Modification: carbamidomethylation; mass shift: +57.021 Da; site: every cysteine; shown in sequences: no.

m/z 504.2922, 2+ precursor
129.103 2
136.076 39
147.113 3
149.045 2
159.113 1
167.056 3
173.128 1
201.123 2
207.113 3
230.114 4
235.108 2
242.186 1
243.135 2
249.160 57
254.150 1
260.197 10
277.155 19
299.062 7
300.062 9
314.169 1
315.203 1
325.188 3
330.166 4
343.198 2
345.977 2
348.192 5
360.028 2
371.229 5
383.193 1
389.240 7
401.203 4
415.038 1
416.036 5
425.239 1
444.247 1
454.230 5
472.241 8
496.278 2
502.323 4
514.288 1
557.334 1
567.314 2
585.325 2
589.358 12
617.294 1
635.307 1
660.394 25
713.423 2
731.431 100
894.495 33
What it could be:
1. LYAASIELK - 99%
Calculated mass: 1006.5699 Da; Cleavages seen: 8 of 8; Source protein: V-type proton ATPase subunit S1 (LOC113505484, A0A7E5WTY8); Position in protein: 220-228; Precursor neutral mass: 1006.570 Da
Labelled peaks:
129.103 2 y1-H2O
136.076 39 imm. Y
147.113 3 y1
149.045 2 n/a
159.113 1 n/a
167.056 3 n/a
173.128 1 int SI-CO
201.123 2 int SI
207.113 3 int YA-CO
230.114 4 int AAS
235.108 2 int YA
242.186 1 y2-H2O
243.135 2 int IE
249.160 57 a2
254.150 1 n/a
260.197 10 y2
277.155 19 b2
299.062 7 n/a
300.062 9 n/a
314.169 1 n/a
315.203 1 n/a
325.188 3 n/a
330.166 4 int SIE
343.198 2 int AASI
345.977 2 n/a
348.192 5 b3
360.028 2 n/a
371.229 5 y3-H2O
383.193 1 n/a
389.240 7 y3
401.203 4 int ASIE
415.038 1 n/a
416.036 5 n/a
425.239 1 n/a
444.247 1 n/a
454.230 5 n/a
472.241 8 n/a
496.278 2 n/a
502.323 4 y4
514.288 1 n/a
557.334 1 n/a
567.314 2 n/a
585.325 2 n/a
589.358 12 y5
617.294 1 n/a
635.307 1 n/a
660.394 25 y6
713.423 2 y7-H2O
731.431 100 y7
894.495 33 y8

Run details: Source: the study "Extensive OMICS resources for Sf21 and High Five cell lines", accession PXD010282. Species listed for the study: Spodoptera frugiperda and Trichoplusia ni. The sample: strain: High Five; material: cells; extract: tryptic peptides, high pH reversed-phase prefractionated; method: MaxQuant Andromeda peak list, HCD FTMS. Peptides were generated by digestion with trypsin. Fragments with a clear isotope pattern were recalculated as singly charged ions.